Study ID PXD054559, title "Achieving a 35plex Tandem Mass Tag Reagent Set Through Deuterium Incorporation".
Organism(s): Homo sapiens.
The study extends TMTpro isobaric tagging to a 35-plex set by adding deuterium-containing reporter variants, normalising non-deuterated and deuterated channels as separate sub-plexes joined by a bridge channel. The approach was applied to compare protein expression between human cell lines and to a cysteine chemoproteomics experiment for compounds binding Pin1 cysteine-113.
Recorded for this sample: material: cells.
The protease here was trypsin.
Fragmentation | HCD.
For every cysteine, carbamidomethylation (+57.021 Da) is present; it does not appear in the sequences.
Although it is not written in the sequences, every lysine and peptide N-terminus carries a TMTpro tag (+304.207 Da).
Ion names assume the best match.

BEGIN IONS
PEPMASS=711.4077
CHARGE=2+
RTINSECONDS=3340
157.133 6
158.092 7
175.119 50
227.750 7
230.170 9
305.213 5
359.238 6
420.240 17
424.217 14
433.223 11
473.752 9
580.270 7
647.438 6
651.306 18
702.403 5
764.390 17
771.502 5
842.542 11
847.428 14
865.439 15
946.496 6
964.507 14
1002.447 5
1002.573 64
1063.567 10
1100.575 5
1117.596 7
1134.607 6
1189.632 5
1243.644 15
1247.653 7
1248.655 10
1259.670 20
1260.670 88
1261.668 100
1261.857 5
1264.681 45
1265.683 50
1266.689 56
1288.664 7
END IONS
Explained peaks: y1 +R (175.12), y3 +AL (359.24), y7 (771.50), y8 +A (842.54), y9 +C (1002.57), b1 +D (420.24), b2 +C (580.27), b3 +A (651.31), b4 +L (764.39), b5 +T (865.44), b6 +V (964.51), b7 +V (1063.57), b8 +A (1134.61), y1-NH3 (158.09), b5-H2O (847.43), b6-H2O (946.50), prec-H2O++ (702.40), tag ion (305.21)
Call: DCALTVVALR, 99%
Modifications: only the fixed ones; Molecular formula: C55[13C]7H109N15[15N]2O18S; Theoretical neutral mass: 1420.8033 Da; Precursor mass error: -1.7 ppm; Matched intensity: 36%; Order not shown by the fragments: none